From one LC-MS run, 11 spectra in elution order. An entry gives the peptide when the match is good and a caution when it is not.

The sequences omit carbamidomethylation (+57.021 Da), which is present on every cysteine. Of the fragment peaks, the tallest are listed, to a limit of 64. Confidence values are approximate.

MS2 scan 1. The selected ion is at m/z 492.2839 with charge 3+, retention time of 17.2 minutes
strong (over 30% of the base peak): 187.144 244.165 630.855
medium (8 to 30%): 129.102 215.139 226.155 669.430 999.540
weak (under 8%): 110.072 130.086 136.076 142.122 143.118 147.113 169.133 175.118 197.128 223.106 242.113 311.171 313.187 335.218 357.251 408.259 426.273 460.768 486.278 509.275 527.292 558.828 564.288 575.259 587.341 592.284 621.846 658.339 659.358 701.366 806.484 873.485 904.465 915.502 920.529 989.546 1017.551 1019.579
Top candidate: TLSGPVNHPSKLPK
Reliability: more likely than not, 75%
Fragment ions: immonium H (110.072) | y1-H2O (129.102) | y1-NH3 (130.086) | y1 (147.113) | a2 (187.144) | b2-H2O (197.128) | b2 (215.139) | y2-H2O (226.155) | internal SGP (242.113) | y2 (244.165) | internal PVN (311.171) | internal PSK (313.187) | y6++ (335.218) | y3 (357.251) | internal PSKL (426.273) | y8++ (460.768) | parent-H2O+++ (486.278) | y10++ (558.828) | y11++ (587.341) | y12-H2O++ (621.846) | y12++ (630.855) | y6 (669.430) | y7 (806.484) | y8 (920.529)

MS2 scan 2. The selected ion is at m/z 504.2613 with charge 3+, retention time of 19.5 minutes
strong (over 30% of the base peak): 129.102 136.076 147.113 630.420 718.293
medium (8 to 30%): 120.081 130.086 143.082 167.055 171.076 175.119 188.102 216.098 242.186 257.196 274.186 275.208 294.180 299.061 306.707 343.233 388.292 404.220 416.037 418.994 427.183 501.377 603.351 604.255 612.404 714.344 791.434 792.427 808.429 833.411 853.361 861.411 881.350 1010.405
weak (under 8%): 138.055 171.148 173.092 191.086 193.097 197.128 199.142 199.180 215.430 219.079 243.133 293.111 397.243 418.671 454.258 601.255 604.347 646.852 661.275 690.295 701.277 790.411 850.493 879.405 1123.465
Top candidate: SMRNN[Deamidated]GGYEIIKK
Reliability: highly likely, 85%
Other contenders: SMRN[Deamidated]NGGYEIIKK - less likely, 10%
Fragment ions for the first candidate: y1-H2O (129.102) | y1-NH3 (130.086) | immonium Y (136.076) | y1 (147.113) | a2 (191.086) | b2 (219.079) | internal IK (242.186) | internal EI (243.133) | y2-H2O (257.196) | y2 (275.208) | internal YE (293.111) | y5-H2O++ (306.707) | y3 (388.292) | y6++ (397.243) | y8++ (454.258) | y4 (501.377) | b5 (604.255) | y5-H2O (612.404) | y5 (630.420) | y11++ (646.852) | b6 (661.275) | a7 (690.295) | b7-NH3 (701.277) | b7 (718.293) | y7 (850.493) | a8 (853.361) | b8 (881.350) | b9 (1010.405) | b10 (1123.465)

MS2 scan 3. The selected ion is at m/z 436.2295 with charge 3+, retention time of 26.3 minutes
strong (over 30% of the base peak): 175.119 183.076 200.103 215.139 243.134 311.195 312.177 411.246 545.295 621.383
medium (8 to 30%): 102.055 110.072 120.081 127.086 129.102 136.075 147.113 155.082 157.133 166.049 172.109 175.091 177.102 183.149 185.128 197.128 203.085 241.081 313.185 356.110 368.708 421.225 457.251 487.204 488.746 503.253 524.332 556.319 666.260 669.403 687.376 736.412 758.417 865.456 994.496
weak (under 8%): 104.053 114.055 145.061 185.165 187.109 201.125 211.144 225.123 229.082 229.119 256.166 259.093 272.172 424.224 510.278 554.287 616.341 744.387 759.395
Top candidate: no reliable match

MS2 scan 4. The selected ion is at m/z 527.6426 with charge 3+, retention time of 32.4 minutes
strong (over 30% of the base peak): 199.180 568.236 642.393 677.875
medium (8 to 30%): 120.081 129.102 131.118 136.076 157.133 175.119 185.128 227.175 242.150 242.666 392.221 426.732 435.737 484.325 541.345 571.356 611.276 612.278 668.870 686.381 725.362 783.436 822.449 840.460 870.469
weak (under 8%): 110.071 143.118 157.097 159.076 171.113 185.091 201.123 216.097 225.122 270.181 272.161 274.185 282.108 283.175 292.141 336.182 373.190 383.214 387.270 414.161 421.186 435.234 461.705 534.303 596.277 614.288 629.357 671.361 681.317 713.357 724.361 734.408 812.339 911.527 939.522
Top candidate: unassigned

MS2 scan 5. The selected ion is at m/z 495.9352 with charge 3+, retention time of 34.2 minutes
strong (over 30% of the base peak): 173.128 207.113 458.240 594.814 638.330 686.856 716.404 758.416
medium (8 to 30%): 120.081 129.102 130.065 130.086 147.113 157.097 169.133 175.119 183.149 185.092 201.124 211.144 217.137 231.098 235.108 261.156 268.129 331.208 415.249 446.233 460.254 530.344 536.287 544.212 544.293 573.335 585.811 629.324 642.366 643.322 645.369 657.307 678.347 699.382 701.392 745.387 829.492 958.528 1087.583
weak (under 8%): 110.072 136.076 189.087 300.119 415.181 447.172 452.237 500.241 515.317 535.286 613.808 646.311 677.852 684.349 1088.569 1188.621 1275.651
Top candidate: none found

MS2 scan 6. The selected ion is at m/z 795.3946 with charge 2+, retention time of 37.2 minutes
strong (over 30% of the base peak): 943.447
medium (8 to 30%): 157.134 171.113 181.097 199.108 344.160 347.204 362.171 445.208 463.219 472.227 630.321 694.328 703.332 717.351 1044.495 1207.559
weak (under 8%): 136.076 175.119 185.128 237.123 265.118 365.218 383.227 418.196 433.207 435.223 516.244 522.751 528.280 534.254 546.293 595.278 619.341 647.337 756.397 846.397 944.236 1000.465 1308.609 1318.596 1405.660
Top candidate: not identified

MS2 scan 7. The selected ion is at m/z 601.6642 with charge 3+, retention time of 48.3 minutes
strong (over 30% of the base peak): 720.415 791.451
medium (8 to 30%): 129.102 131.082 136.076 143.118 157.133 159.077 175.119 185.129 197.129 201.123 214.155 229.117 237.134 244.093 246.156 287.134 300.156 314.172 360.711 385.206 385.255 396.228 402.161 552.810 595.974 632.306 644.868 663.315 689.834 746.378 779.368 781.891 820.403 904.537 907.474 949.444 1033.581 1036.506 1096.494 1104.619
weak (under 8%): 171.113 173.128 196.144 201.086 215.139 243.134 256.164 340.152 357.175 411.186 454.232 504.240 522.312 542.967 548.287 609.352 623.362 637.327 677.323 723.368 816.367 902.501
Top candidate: no peptide assigned

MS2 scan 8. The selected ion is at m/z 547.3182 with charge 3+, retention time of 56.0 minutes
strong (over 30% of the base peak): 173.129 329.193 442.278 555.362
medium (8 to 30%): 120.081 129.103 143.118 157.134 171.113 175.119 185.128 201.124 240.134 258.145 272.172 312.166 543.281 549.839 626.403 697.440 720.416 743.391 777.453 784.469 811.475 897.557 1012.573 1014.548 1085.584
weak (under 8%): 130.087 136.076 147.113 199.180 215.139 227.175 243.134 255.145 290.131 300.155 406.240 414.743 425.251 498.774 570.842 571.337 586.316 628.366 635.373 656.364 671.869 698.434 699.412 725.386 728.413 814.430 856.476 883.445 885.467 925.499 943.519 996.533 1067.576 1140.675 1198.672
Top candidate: unassigned

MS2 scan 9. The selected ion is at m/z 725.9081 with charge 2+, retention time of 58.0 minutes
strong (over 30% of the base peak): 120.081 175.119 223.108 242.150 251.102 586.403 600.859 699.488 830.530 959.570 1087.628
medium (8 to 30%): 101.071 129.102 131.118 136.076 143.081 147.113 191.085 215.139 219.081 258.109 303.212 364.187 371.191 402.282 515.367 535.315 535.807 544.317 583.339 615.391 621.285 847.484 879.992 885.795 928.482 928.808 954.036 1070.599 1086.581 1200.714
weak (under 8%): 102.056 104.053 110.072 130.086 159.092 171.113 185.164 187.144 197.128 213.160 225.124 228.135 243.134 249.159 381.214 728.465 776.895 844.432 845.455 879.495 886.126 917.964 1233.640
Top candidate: unassigned

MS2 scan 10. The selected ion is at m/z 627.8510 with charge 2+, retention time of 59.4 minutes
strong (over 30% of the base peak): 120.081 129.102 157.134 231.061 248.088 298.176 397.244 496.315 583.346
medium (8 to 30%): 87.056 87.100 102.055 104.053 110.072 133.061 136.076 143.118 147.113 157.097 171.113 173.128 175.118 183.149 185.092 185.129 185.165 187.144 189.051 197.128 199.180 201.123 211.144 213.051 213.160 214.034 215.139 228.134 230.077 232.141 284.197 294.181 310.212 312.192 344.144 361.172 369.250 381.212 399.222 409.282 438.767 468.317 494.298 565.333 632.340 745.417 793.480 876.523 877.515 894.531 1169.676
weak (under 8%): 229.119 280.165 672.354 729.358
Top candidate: SPIVVSPLTIND
Reliability: more likely than not, 75%
Fragment ions: immonium N (87.056) | a2 (157.097) | internal PI-CO (183.149) | b2 (185.092) | internal IV-CO (185.165) | internal LT-CO (187.144) | internal LT-H2O (197.128) | internal PI (211.144) | internal IV (213.160) | internal LT (215.139) | internal IN (228.134) | y2-H2O (230.077) | y2-NH3 (231.061) | y2 (248.088) | b3-H2O (280.165) | internal PLT-H2O (294.181) | b3 (298.176) | internal PIV (310.212) | internal PLT (312.192) | y3-NH3 (344.144) | y3 (361.172) | a4 (369.250) | b4 (397.244) | internal SPLT (399.222) | internal PIVV (409.282) | a5 (468.317) | b5 (496.315) | b6-H2O (565.333) | b6 (583.346) | y6 (672.354) | b8 (793.480) | b9-H2O (876.523) | b9 (894.531)

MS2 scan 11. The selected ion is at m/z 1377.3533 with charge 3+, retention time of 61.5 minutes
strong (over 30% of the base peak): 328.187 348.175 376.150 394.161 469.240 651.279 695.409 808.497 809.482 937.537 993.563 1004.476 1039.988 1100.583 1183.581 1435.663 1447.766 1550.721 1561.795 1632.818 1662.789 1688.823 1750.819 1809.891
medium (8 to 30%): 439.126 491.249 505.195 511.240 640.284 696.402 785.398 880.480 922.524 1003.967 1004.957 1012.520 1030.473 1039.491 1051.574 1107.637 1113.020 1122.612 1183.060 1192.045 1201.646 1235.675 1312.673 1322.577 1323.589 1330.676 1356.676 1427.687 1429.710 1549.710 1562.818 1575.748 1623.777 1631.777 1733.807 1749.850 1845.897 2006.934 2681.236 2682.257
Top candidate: IVDYCPAGCKGTINLSQEAFSAIANPDAGKILIEYTEV isolated at M+2
Reliability: more likely than not, 70%
Other contenders: IVDYCPAGCKGTINLSQEAFSAIAN[Deamidated]PDAGKILIEYTEV isolated at M+1 - less likely, 25%
Fragment ions for the first candidate: b3 (328.187) | y3 (348.175) | internal EYT-H2O (376.150) | internal EYT (394.161) | internal DYC (439.126) | internal PDAGK (469.240) | b4 (491.249) | y4 (511.240) | y5 (640.284) | b5 (651.279) | b18++ (1003.967) | b18++ M+1 (1004.476) | b19-H2O++ (1030.473) | b19++ (1039.491) | b19++ M+1 (1039.988) | y9 (1107.637) | b20++ (1113.020) | b22-H2O++ (1183.060) | b22++ (1192.045) | y11 (1235.675) | b12 (1322.577) | b12 M+1 (1323.589) | b13 (1435.663) | y13 (1447.766) | b14 (1549.710) | b14 M+1 (1550.721) | y14 (1561.795) | b31++ (1631.777) | y15 (1632.818) | b15 (1662.789) | b16 (1749.850) | b18 (2006.934) | b25 (2681.236) | b25 M+1 (2682.257)

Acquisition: Protein digestion was performed with trypsin. Data were collected on Q Exactive HF.